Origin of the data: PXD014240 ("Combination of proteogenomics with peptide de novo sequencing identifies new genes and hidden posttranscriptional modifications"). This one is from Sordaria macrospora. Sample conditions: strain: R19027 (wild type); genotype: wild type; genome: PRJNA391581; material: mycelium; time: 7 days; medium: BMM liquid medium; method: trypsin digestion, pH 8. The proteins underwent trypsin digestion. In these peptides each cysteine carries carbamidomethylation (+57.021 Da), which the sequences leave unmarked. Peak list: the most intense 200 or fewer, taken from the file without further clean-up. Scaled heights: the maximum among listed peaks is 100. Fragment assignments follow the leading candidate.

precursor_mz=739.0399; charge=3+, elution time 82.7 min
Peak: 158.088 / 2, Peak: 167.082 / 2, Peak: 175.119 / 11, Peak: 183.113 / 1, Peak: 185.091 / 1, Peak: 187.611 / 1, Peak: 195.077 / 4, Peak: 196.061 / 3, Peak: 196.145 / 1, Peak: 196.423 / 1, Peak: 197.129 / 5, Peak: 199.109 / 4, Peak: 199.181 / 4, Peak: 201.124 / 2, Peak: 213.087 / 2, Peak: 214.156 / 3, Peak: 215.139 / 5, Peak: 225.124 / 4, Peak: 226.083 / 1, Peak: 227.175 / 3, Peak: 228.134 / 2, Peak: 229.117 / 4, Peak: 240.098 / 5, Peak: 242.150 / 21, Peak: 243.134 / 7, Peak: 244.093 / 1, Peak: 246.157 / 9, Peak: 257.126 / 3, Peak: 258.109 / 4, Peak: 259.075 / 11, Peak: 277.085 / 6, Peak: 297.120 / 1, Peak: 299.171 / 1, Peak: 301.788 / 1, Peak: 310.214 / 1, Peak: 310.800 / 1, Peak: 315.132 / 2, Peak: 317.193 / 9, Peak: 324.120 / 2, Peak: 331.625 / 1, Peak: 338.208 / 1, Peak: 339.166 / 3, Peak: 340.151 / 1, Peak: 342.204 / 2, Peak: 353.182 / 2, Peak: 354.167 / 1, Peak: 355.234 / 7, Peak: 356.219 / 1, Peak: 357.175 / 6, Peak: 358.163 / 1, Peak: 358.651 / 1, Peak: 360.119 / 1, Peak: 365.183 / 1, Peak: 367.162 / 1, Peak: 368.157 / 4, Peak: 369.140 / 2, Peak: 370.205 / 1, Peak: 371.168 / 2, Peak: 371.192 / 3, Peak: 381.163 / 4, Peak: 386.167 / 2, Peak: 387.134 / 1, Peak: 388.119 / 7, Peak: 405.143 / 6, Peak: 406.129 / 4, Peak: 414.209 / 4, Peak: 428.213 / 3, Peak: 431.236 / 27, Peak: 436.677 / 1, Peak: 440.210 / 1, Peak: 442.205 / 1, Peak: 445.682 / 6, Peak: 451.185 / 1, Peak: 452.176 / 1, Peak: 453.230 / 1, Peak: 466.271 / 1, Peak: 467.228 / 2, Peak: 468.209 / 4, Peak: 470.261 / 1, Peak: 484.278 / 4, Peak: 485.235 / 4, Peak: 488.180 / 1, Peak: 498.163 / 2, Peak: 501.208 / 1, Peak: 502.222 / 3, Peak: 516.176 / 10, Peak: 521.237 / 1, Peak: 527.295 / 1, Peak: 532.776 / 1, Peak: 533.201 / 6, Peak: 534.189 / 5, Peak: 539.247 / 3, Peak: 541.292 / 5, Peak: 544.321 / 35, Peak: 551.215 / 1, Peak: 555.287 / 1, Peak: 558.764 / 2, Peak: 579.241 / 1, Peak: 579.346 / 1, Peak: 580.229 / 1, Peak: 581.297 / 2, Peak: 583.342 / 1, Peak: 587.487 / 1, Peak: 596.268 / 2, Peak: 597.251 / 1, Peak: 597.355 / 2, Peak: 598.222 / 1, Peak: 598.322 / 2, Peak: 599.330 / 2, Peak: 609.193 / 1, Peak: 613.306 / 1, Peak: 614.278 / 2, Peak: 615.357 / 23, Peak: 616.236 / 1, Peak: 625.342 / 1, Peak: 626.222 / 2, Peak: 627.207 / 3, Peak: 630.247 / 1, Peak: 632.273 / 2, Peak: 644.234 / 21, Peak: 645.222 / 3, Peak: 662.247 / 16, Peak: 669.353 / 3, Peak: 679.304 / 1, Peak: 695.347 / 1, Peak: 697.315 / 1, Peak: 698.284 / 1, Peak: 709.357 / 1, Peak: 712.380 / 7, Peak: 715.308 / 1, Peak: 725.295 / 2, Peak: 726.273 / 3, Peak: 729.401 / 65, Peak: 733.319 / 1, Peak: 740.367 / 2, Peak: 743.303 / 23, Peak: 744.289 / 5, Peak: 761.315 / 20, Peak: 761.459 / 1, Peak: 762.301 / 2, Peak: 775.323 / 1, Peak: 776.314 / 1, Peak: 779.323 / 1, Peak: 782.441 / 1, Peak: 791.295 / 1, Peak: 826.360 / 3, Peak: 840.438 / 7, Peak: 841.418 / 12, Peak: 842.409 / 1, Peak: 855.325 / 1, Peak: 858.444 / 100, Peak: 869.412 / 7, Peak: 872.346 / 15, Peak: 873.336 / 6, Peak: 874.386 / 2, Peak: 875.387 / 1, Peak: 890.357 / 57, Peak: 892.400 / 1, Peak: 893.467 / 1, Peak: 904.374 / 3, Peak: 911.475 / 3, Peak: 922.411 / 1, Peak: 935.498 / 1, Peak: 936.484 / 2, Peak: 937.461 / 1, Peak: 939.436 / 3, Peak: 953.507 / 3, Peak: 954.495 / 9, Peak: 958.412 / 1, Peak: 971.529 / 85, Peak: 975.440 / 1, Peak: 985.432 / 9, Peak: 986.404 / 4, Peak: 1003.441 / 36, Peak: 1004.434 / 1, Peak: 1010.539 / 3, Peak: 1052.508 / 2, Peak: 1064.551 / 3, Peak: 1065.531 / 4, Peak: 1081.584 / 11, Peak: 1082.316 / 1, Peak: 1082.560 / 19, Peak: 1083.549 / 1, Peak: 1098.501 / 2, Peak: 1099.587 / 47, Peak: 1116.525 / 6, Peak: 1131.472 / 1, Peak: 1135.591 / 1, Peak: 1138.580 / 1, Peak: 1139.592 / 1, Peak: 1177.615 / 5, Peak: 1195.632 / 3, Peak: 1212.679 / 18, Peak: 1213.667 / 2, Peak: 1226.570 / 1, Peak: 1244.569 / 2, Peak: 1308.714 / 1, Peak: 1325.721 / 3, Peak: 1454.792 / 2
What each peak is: [(175.119, "y1 +R"), (246.157, "y2 +A"), (317.193, "y3 +A"), (431.236, "y4 +N"), (544.321, "y5 +L"), (615.357, "y6 +A"), (729.401, "y7 +N"), (858.444, "y8 +E"), (971.529, "y9 +L"), (1099.587, "y10 +Q"), (1212.679, "y11 +L"), (1454.792, "y13 +EI"), (277.085, "b2 +EM(ox)"), (406.129, "b3 +E"), (534.189, "b4 +Q"), (662.247, "b5 +Q"), (761.315, "b6 +V"), (890.357, "b7 +E"), (1003.441, "b8 +I"), (1116.525, "b9 +L"), (414.209, "y4-NH3"), (527.295, "y5-NH3"), (712.380, "y7-NH3"), (840.438, "y8-H2O"), (841.418, "y8-NH3"), (954.495, "y9-NH3"), (1081.584, "y10-H2O"), (1082.560, "y10-NH3"), (541.292, "y10-H2O++"), (213.087, "b2-CH4SO"), (259.075, "b2-H2O"), (388.119, "b3-H2O"), (516.176, "b4-H2O"), (644.234, "b5-H2O"), (645.222, "b5-NH3"), (697.315, "b6-CH4SO"), (743.303, "b6-H2O"), (744.289, "b6-NH3"), (826.360, "b7-CH4SO"), (872.346, "b7-H2O"), (873.336, "b7-NH3"), (985.432, "b8-H2O"), (1226.570, "b10-H2O"), (733.319, "a6"), (975.440, "a8"), (199.181, "internal-IL-CO"), (201.124, "internal-VE-CO"), (214.156, "internal-LQ-CO"), (215.139, "internal-EI-CO"), (225.124, "internal-EI-H2O"), (226.083, "internal-EN-H2O"), (227.175, "internal-IL"), (228.134, "internal-QV"), (229.117, "internal-VE"), (240.098, "internal-EQ-H2O"), (242.150, "internal-LQ"), (243.134, "internal-EI"), (244.093, "internal-EN"), (257.126, "internal-QQ"), (258.109, "internal-EQ"), (297.120, "internal-ENA-H2O"), (299.171, "internal-NAL"), (315.132, "internal-ENA"), (338.208, "internal-EIL-H2O"), (339.166, "internal-QVE-H2O"), (342.204, "internal-VEI"), (353.182, "internal-QLE-H2O"), (355.234, "internal-ILQ"), (356.219, "internal-EIL"), (357.175, "internal-QVE"), (368.157, "internal-EQQ-H2O"), (371.192, "internal-QLE"), (386.167, "internal-EQQ"), (387.134, "internal-M(ox)EQ-H2O"), (405.143, "internal-M(ox)EQ"), (428.213, "internal-LENA"), (470.261, "internal-QVEI"), (484.278, "internal-EILQ"), (485.235, "internal-EQQV"), (533.201, "internal-M(ox)EQQ")]
Sequences that fit: {"EM(ox)EQQVEILQLENALNAAR": "99%"}
Modified residues: oxidation on M2
Precursor mass error: +1.3 ppm
Protein match: Cytoskeleton assembly control protein SLA2 (SMACR_05400, A0A8S8ZMF4)
Residues: 1019-1037
Measured neutral mass: 2214.098 Da